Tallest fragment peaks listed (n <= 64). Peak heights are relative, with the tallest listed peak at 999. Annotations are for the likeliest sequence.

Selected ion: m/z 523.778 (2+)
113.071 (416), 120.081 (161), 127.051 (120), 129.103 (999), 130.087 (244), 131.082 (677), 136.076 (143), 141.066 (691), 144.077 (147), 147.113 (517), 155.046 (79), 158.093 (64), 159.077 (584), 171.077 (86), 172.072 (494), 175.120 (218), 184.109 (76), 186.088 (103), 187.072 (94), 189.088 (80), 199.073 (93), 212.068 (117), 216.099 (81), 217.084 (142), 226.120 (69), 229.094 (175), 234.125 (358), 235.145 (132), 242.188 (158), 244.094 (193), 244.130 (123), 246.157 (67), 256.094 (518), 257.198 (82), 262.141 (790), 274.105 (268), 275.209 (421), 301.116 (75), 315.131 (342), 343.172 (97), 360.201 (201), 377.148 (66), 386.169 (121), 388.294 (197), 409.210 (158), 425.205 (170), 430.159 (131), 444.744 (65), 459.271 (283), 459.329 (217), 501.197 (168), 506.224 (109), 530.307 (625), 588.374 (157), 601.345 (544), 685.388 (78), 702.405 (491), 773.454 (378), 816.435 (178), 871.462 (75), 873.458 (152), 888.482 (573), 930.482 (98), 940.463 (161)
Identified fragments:
147.113  y1 +K
275.209  y2 +K
388.294  y3 +L
459.329  y4 +A
588.374  y5 +E
773.454  y7 +AN
888.482  y8 +D
444.744  y8^2+
159.077  b2 +GT
274.105  b3 +D
129.103  y1-H2O
130.087  y1-NH3
257.198  y2-H2O
685.388  y6-NH3
871.462  y8-NH3
141.066  b2-H2O
256.094  b3-H2O
131.082  a2
301.116  int(DAN)
315.131  int(ANE)
386.169  int(ANEA)
430.159  int(DANE)
Ranked matches:
1) GTDANEALKK | confident, 99%
Calculated monoisotopic mass: 1045.5404 Da
Intensity explained: 47%
Backbone bonds with an ion: 7 of 9
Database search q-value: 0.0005

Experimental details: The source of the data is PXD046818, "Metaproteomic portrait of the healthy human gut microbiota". Recorded for this sample: organism: human gut metagenome; material: feces; clinical group: healthy. Proteolysis was carried out with trypsin. The fragmentation method was HCD, and the measurements were made on orbitrap.